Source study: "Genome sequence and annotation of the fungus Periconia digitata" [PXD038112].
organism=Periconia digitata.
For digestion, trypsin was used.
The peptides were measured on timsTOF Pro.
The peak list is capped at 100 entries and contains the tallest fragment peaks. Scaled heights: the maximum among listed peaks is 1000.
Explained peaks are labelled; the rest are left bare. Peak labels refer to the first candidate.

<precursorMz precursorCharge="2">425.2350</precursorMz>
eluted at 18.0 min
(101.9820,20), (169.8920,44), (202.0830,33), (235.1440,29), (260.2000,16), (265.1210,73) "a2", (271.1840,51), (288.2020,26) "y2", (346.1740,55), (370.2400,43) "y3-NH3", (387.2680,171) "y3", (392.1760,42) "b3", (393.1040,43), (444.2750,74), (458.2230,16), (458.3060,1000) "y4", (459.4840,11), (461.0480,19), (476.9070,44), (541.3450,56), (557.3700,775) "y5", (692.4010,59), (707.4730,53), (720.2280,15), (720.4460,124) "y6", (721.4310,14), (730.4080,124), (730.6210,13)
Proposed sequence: EYVAVIR - 90%
Modifications: none
Elemental formula: C39H64N10O11
Theoretical neutral mass: 848.4756 Da
Precursor error: -23.7 ppm
Bonds covered: 5 of 6
Measured neutral mass: 848.455 Da
Residues the ladder does not order: I6-R7